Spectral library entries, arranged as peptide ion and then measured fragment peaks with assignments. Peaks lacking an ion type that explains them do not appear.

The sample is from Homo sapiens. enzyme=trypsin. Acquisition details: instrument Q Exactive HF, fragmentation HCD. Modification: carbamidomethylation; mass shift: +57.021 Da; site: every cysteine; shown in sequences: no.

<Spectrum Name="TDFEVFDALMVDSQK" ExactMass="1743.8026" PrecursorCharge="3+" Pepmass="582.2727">
<mz_values>120.081 129.102 189.086 217.081 249.123 263.102 277.118 362.203 364.148 376.186 477.231 491.212 493.190 576.296 592.261 707.338 820.423 907.380</mz_values>
<intensity_values>98 24 18 23 18 30 35 43 16 21 54 21 47 90 30 100 19 16</intensity_values>
<label>"imm F" "y_1-18" "a_2" "b_2" "internal FE-28" "internal DF" "internal FE" "y_3" "b_3" "internal FEV" "y_4" "internal DFEV" "b_4" "y_5" "b_5" "y_6" "y_7" "b_8-18"</label>
</Spectrum>
Match confidence: very strong

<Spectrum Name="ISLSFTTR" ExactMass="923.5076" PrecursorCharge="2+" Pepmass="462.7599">
<mz_values>120.081 173.128 175.119 201.123 611.313 724.398 811.429</mz_values>
<intensity_values>31 63 43 39 78 55 100</intensity_values>
<label>"imm F" "a_2" "y_1" "b_2" "y_5" "y_6" "y_7"</label>
</Spectrum>
Match confidence: very strong